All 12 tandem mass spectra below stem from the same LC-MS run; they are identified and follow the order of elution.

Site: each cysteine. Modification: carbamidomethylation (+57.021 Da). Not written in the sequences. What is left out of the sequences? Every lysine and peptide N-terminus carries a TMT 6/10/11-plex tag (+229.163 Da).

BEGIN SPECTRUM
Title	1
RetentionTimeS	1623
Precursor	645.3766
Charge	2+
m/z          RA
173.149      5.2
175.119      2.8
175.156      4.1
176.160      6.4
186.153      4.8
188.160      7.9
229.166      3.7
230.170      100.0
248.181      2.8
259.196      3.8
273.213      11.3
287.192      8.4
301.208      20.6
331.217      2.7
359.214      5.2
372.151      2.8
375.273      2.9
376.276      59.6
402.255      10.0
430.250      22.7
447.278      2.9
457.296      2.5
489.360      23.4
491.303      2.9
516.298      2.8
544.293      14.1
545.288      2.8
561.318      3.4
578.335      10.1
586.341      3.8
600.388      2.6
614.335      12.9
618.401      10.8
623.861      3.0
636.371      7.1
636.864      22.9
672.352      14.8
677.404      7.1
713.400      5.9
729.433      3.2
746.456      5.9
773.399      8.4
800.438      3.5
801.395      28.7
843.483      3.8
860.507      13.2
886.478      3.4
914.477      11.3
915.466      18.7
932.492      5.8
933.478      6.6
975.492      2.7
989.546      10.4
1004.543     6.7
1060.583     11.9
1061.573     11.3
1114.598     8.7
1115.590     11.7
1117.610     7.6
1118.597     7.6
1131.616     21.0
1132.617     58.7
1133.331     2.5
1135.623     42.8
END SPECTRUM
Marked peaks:
- whole tag, 230.170
- a1, 273.213
- b1, 301.208
- ENQ internal, 372.151
- y1, 376.276
- a2, 402.255
- b2, 430.250
- y2, 489.360
- a3, 516.298
- b3, 544.293
- y3-H2O, 600.388
- y3, 618.401
- prec-H2O^2+, 636.371
- prec-NH3^2+, 636.864
- b4, 672.352
- y4-NH3, 729.433
- y4, 746.456
- a5, 773.399
- b5, 801.395
- y5-NH3, 843.483
- y5, 860.507
- a6, 886.478
- b6, 914.477
- y6, 989.546
Candidate peptides:
1. AENQELK 99%
Probable second peptide in the scan: GPTEVSDK, 2+, precursor 645.87. Ions: y2 491.303, y3 578.335, b4 614.335, y4 677.404, b5 713.400, b6 800.438, b7 915.466, y7 1004.543

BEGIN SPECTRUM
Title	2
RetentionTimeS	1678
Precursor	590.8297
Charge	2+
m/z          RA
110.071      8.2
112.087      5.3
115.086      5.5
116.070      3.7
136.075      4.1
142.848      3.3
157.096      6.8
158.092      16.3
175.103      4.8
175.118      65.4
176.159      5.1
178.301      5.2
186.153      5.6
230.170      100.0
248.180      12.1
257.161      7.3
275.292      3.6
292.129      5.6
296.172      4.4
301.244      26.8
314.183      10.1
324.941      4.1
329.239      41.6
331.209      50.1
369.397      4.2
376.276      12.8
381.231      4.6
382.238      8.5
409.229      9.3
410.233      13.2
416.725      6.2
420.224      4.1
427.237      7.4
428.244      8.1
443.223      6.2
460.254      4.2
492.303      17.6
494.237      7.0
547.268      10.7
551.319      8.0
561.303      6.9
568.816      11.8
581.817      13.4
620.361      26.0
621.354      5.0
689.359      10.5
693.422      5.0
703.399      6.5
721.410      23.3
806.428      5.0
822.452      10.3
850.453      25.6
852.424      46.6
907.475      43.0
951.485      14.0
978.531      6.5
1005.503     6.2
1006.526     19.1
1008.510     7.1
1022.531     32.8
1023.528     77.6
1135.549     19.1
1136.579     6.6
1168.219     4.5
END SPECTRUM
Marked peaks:
- imm(R-NH3), 112.087
- imm(Y), 136.075
- GV internal, 157.096
- y1-NH3, 158.092
- y1, 175.118
- whole tag, 230.170
- y2-NH3, 257.161
- YQ internal, 292.129
- a1, 301.244
- y3-NH3, 314.183
- b1, 329.239
- y3, 331.209
- y4-NH3, 443.223
- y4, 460.254
- b2, 492.303
- y5, 561.303
- b3, 620.361
- y6, 689.359
- b4-H2O, 703.399
- b4, 721.410
- a5, 822.452
- b5, 850.453
- y7, 852.424
- b6, 907.475
Candidate peptides:
1. VYQTEGVR 99%

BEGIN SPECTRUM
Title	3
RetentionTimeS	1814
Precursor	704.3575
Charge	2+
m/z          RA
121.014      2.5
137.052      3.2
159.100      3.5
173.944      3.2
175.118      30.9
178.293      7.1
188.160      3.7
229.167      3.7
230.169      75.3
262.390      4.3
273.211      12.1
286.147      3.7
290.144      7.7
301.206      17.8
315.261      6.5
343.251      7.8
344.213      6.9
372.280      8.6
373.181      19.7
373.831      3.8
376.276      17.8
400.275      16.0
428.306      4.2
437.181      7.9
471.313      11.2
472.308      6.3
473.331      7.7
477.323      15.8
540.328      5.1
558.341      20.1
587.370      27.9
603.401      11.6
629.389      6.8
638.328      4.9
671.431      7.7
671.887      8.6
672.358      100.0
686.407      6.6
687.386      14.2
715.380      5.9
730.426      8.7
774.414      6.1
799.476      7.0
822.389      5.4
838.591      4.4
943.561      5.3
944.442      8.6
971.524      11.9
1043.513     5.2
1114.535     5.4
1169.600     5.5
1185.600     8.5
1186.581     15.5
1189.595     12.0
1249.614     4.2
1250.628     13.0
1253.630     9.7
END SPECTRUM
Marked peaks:
- y1, 175.118
- whole tag, 230.169
- a1, 273.211
- y2, 290.144
- b1, 301.206
- a2, 372.280
- y3-CH4SO, 373.181
- b2, 400.275
- y3, 437.181
- b3, 471.313
- b4-H2O, 540.328
- b4, 558.341
- b5, 671.431
- prec-CH4SO^2+, 672.358
- b6, 799.476
- y9-CH4SO, 944.442
- b8, 971.524
- y10-CH4SO, 1043.513
- b10-CH4SO, 1169.600
Candidate peptides:
1. AVASLQGDM(ox)DR 99%

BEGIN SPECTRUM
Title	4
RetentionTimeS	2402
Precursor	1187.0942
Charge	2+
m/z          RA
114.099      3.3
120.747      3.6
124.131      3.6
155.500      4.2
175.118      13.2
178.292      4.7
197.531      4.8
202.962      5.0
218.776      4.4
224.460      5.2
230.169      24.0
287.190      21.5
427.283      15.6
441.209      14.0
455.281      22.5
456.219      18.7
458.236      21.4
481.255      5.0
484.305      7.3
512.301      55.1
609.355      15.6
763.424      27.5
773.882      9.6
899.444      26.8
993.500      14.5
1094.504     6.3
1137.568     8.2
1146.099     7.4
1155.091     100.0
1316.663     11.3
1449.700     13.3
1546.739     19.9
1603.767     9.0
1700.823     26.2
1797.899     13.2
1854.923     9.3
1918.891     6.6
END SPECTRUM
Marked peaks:
- y1, 175.118
- whole tag, 230.169
- b1, 287.190
- a3, 427.283
- y4-NH3, 441.209
- b3, 455.281
- y4, 458.236
- a4, 484.305
- b4, 512.301
- b5, 609.355
- b7, 763.424
- y12-CH4SO, 1137.568
- prec-CH4SO^2+, 1155.091
- b14, 1316.663
- y16-CH4SO, 1449.700
- y18-CH4SO, 1603.767
- y19-CH4SO, 1700.823
- y21, 1918.891
Candidate peptides:
1. GPAGPPGPPGASGSPGLQGM(ox)PGER 90%

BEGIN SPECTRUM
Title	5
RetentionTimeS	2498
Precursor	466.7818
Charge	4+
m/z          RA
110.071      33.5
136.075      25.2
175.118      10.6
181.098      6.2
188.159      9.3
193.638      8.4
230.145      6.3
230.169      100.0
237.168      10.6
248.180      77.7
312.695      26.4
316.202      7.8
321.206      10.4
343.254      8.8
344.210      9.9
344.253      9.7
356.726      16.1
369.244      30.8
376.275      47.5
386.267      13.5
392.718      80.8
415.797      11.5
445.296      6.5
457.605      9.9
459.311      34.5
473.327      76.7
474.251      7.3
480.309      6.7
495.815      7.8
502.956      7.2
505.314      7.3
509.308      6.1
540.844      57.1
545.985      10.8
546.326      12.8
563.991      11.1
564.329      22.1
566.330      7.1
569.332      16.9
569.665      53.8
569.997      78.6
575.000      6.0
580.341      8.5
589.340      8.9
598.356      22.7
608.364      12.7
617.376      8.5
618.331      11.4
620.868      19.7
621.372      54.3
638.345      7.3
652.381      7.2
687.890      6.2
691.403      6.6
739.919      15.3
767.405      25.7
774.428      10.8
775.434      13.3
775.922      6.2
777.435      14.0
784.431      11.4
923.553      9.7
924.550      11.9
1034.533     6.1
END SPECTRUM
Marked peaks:
- imm(Y), 136.075
- b1^2+, 193.638
- whole tag, 230.169
- y2^2+, 237.168
- y1, 376.275
- b1, 386.267
- b4^2+, 392.718
- y3^2+, 415.797
- y4^2+, 459.311
- y2, 473.327
- b5^2+, 474.251
- y5^2+, 540.844
- y6^2+, 598.356
- b3-NH3, 652.381
- y7^2+, 691.403
- y8^2+, 739.919
- b4-NH3, 767.405
- b4, 784.431
- b6, 1034.533
Candidate peptides:
1. RPWDYSKPK 99%

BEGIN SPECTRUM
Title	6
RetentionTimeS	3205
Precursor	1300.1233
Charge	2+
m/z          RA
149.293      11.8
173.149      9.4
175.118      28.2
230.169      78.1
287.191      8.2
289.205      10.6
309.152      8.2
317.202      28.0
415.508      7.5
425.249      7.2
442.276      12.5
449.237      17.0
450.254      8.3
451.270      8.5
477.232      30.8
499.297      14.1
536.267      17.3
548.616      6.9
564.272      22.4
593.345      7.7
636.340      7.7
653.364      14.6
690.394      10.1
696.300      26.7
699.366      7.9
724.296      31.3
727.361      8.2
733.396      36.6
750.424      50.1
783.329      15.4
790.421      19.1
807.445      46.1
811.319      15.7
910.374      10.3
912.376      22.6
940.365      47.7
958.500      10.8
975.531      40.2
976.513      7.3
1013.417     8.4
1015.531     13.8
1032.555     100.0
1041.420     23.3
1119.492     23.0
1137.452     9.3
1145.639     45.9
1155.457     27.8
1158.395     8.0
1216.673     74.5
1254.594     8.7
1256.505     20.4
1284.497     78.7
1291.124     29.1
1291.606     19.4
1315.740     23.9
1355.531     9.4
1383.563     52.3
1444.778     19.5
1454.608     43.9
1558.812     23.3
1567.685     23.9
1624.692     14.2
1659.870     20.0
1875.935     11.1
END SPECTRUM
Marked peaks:
- y1, 175.118
- whole tag, 230.169
- a1, 289.205
- GPPG internal, 309.152
- b1, 317.202
- y4-NH3, 425.249
- y4, 442.276
- a2, 449.237
- b2, 477.232
- y5, 499.297
- a3, 536.267
- y7-NH3, 636.340
- y7, 653.364
- a4, 696.300
- b4, 724.296
- y8-NH3, 733.396
- y8, 750.424
- a5, 783.329
- y9-NH3, 790.421
- y9, 807.445
- b5, 811.319
- a6, 912.376
- b6, 940.365
- y11-NH3, 958.500
- y11, 975.531
- a7, 1013.417
- y12-NH3, 1015.531
- y12, 1032.555
- b7, 1041.420
- b8-H2O, 1137.452
- y13, 1145.639
- b8, 1155.457
- y14, 1216.673
- a9, 1256.505
- b9, 1284.497
- prec-H2O^2+, 1291.124
- prec-NH3^2+, 1291.606
- y15, 1315.740
- b10, 1383.563
- y16, 1444.778
- b11, 1454.608
- y17, 1558.812
- b12, 1567.685
- b13, 1624.692
- y18, 1659.870
- y20, 1875.935
Candidate peptides:
1. SCSCSETNEVALGPAGPPGGPGLR 99%

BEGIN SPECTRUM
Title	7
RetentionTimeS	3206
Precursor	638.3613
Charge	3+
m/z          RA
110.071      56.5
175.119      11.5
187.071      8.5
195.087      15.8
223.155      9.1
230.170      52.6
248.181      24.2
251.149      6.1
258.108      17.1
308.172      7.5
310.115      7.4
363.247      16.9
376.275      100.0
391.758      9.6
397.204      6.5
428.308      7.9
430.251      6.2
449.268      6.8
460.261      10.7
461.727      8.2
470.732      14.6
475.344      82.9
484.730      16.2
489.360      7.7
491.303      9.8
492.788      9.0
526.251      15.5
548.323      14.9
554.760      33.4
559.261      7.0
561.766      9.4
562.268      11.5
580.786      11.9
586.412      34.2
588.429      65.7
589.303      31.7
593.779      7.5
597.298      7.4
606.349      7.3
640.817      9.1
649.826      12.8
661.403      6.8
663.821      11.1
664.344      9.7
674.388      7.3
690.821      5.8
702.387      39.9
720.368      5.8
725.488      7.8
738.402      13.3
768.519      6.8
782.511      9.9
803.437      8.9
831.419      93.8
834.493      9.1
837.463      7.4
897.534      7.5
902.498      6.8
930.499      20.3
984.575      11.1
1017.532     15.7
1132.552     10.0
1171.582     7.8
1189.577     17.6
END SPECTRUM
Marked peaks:
- imm(H), 110.071
- GH internal, 195.087
- HL-CO internal, 223.155
- whole tag, 230.170
- HL internal, 251.149
- GHL internal, 308.172
- y4^2+, 363.247
- y1, 376.275
- y5^2+, 391.758
- b2, 460.261
- y2, 475.344
- y3, 588.429
- b3, 589.303
- y9^2+, 606.349
- a4, 674.388
- b4, 702.387
- y4, 725.488
- y5, 782.511
- a6, 902.498
- b6, 930.499
- b7, 1017.532
Candidate peptides:
1. TEELEVSNGHLVK 99%

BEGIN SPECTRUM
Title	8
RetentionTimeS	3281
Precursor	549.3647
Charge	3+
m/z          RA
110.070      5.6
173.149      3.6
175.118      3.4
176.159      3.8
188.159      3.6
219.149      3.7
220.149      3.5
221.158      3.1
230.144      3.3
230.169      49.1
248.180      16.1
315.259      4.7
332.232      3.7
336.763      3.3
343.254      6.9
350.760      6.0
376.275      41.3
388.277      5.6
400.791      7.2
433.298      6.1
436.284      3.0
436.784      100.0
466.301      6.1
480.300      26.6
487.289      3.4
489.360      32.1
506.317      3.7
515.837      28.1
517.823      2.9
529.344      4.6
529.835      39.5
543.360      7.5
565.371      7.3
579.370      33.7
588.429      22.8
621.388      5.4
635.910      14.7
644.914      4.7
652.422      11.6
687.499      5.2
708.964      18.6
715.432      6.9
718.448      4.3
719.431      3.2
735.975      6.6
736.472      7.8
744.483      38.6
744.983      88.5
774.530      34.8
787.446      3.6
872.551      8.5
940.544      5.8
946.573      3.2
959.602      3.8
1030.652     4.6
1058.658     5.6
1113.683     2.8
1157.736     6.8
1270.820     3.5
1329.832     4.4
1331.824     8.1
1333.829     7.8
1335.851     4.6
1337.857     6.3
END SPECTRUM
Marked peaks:
- whole tag, 230.169
- a1, 315.259
- b1, 343.254
- b2^2+, 350.760
- y1, 376.275
- b4^2+, 436.784
- b5^2+, 480.300
- y2, 489.360
- b6^2+, 529.835
- prec-H2O^3+, 543.360
- b7^2+, 579.370
- y3, 588.429
- b8^2+, 635.910
- y8^2+, 652.422
- y4, 687.499
- y5, 774.530
- y7, 946.573
- b5, 959.602
- b6, 1058.658
- b7, 1157.736
- b8, 1270.820
Candidate peptides:
1. LKGDSVVLK 99%

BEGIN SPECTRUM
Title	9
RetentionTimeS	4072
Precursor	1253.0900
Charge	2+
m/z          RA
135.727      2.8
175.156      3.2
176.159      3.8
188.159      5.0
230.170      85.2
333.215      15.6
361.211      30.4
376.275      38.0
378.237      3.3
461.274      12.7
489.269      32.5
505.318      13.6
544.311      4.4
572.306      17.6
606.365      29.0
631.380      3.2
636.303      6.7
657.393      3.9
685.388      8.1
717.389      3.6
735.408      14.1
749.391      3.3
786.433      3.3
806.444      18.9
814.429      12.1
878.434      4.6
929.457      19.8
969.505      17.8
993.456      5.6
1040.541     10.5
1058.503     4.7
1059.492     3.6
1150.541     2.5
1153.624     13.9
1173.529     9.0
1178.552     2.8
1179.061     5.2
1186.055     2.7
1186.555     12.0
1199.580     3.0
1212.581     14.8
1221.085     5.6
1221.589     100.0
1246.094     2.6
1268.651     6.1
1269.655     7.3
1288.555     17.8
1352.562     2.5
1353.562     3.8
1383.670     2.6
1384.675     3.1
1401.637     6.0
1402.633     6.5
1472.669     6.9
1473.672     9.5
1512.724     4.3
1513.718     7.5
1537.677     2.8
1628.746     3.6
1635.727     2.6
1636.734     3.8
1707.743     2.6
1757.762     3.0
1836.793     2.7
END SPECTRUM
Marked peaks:
- whole tag, 230.170
- a1, 333.215
- b1, 361.211
- y1, 376.275
- a2, 461.274
- b2, 489.269
- y2, 505.318
- b3-CH4SO, 572.306
- y3, 606.365
- b3, 636.303
- b4-CH4SO, 685.388
- y4, 735.408
- b4, 749.391
- y5, 806.444
- b5-CH4SO, 814.429
- b5, 878.434
- b6-CH4SO, 929.457
- y6, 969.505
- b6, 993.456
- y7, 1040.541
- b7-CH4SO, 1058.503
- y8, 1153.624
- b8-CH4SO, 1173.529
- prec-CH4SO^2+, 1221.085
- y9, 1268.651
- y9 isotope, 1269.655
- b9-CH4SO, 1288.555
- b9, 1352.562
- b9 isotope, 1353.562
- y10, 1383.670
- y10 isotope, 1384.675
- b10-CH4SO, 1401.637
- b10-CH4SO isotope, 1402.633
- b11-CH4SO, 1472.669
- b11-CH4SO isotope, 1473.672
- y11, 1512.724
- y11 isotope, 1513.718
- b12-CH4SO, 1635.727
- b12-CH4SO isotope, 1636.734
Candidate peptides:
1. MQM(ox)LEDEDDLAYAETEK 99%

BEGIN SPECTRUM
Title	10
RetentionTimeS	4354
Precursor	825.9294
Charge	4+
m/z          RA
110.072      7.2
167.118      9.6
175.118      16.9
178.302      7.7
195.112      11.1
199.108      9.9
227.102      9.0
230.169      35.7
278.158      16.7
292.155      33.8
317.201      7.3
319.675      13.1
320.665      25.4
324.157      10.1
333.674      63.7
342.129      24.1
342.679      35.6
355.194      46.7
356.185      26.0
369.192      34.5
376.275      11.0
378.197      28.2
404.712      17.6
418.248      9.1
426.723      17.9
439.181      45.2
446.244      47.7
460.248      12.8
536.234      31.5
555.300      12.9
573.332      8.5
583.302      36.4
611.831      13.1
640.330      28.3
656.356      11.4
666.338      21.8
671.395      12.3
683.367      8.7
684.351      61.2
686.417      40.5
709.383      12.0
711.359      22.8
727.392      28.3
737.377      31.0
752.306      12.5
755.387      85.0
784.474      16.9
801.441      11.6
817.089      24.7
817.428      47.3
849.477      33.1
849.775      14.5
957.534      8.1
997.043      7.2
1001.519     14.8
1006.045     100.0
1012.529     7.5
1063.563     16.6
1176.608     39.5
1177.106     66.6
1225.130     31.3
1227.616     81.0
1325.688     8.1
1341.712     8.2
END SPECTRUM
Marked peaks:
- imm(H), 110.072
- PP-CO internal, 167.118
- y1, 175.118
- PP internal, 195.112
- PT internal, 199.108
- PE internal, 227.102
- whole tag, 230.169
- b3^2+, 292.155
- b1, 317.201
- PPE internal, 324.157
- b4-H2O^2+, 333.674
- PED internal, 342.129
- b4^2+, 342.679
- b5-H2O^2+, 369.192
- b5^2+, 378.197
- a2, 418.248
- b6^2+, 426.723
- PPED internal, 439.181
- b2, 446.244
- y4, 460.248
- PPPED internal, 536.234
- a3, 555.300
- y5, 573.332
- b3, 583.302
- a4, 656.356
- b4-H2O, 666.338
- PTDK internal, 671.395
- b4, 684.351
- y6, 686.417
- y17^3+, 709.383
- a5, 727.392
- b5-H2O, 737.377
- b5, 755.387
- PTDKI internal, 784.474
- y7, 801.441
- y20^3+, 817.089
- y20^3+ isotope, 817.428
- y13^2+, 849.477
- y16-H2O^2+, 997.043
- y9, 1001.519
- y16^2+, 1006.045
- y17^2+, 1063.563
- y19^2+, 1176.608
- b18-H2O^2+, 1177.106
- y20^2+, 1225.130
- y11, 1227.616
Candidate peptides:
1. SEHTAPPPEDPTDKIPEAEDLLGVER 99%

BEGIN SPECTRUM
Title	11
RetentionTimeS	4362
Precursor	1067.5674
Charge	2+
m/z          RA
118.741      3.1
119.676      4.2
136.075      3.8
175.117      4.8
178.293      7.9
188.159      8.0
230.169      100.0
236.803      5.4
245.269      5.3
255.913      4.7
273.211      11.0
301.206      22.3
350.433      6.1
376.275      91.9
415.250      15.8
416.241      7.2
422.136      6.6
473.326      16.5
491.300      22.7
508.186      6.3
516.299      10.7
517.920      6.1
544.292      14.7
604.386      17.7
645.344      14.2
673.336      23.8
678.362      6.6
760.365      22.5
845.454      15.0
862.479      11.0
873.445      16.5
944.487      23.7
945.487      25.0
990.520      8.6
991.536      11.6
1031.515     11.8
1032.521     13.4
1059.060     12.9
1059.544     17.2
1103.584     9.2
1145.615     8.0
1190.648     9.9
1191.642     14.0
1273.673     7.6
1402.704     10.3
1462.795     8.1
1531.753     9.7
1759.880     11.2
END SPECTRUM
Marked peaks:
- whole tag, 230.169
- a1, 273.211
- b1, 301.206
- y1, 376.275
- b2, 415.250
- y2, 491.300
- a3, 516.299
- b3, 544.292
- y3, 604.386
- b4, 673.336
- b5, 760.365
- y5-NH3, 845.454
- y5, 862.479
- b6, 873.445
- b7, 944.487
- b7 isotope, 945.487
- y6, 990.520
- b8, 1031.515
- b8 isotope, 1032.521
- prec-NH3^2+, 1059.060
- y8, 1190.648
- y8 isotope, 1191.642
Candidate peptides:
1. ANEESLASLQEEIDK 99%

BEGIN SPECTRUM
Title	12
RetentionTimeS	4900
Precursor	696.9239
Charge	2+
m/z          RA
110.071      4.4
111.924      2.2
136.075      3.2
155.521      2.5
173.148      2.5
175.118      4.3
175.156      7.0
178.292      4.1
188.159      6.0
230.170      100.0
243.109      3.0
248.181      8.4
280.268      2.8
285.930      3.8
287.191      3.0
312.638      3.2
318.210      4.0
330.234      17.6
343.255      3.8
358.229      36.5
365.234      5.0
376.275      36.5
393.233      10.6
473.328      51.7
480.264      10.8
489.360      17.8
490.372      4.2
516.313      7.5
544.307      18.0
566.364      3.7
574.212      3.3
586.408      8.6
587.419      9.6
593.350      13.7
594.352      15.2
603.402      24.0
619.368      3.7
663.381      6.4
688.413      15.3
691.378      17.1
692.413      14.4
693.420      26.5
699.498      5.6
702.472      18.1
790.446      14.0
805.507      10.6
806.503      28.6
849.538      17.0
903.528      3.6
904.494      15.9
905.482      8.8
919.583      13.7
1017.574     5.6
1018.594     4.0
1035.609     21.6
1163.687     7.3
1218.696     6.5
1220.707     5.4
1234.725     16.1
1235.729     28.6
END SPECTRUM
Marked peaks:
- whole tag, 230.170
- a1, 330.234
- b1, 358.229
- y1, 376.275
- y2, 489.360
- a2, 516.313
- b2, 544.307
- y3, 603.402
- a3, 663.381
- prec-NH3^2+, 688.413
- b3, 691.378
- y4, 702.472
- b4, 790.446
- y5, 849.538
- b5, 904.494
- b6, 1017.574
- y6-NH3, 1018.594
- y6, 1035.609
Candidate peptides:
1. QWFVNLK 99%
Probable second peptide in the scan: YSLVIIPK, 2+, precursor 695.96. Ions: y2 473.328, b2 480.264, y3 586.408, b3 593.350, b4 692.413, y4 699.498, b5 805.507

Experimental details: Organisms in this study: Homo sapiens and Mus musculus. The sample: method: TMT isobaric labelling, high pH reversed-phase fractionation, nanoLC-MS/MS DDA; fraction: fraction 7. The protease here was trypsin. Method used for fragmentation: HCD.